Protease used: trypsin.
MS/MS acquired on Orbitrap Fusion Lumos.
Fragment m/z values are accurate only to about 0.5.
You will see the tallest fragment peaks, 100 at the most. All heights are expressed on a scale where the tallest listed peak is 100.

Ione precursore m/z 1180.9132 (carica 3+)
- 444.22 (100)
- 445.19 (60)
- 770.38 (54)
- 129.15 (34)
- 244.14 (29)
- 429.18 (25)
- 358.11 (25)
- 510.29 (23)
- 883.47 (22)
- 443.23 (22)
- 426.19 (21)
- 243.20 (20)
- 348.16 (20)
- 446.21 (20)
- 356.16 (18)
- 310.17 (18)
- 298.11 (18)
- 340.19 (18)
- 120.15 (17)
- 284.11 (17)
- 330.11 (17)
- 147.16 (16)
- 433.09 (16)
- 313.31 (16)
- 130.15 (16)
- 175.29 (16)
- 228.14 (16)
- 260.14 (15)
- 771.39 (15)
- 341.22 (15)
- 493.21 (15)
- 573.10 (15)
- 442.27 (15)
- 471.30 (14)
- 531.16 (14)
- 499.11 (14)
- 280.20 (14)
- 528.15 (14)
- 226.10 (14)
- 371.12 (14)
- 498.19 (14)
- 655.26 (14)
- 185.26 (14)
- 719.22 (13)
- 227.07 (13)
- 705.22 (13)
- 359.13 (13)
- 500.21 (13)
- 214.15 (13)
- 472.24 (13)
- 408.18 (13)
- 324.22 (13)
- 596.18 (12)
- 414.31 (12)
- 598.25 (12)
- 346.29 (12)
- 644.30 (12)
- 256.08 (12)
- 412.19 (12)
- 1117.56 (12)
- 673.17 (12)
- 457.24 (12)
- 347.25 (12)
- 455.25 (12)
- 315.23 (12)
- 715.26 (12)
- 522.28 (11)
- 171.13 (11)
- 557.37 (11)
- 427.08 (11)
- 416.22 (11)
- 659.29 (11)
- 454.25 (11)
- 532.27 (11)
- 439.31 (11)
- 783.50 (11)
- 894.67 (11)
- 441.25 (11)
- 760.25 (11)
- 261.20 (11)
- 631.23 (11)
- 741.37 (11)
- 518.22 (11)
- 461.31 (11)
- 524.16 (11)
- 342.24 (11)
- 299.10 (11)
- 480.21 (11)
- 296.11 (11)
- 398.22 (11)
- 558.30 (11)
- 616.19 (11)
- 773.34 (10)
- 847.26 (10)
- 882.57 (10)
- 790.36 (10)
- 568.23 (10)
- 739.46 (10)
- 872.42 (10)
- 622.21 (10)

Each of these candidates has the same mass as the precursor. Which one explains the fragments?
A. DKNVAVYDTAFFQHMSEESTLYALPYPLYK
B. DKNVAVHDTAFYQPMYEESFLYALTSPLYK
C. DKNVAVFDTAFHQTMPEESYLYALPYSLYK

Best fit: C
Per candidate, the matched b and y ions number 9 for A, 6 for B and 17 for C.

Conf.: secure, 99%
Fragment ions: 770.38 y6, 129.15 y1-H2O, 244.14 b2, 358.11 b3, 510.29 y4, 883.47 y7, 310.17 y2, 340.19 b3-H2O, 120.15 imm. F, 147.16 y1, 771.39 y6 13C, 493.21 y4-NH3, 226.10 b2-H2O, 1117.56 y9, 457.24 b4, 872.42 b8-NH3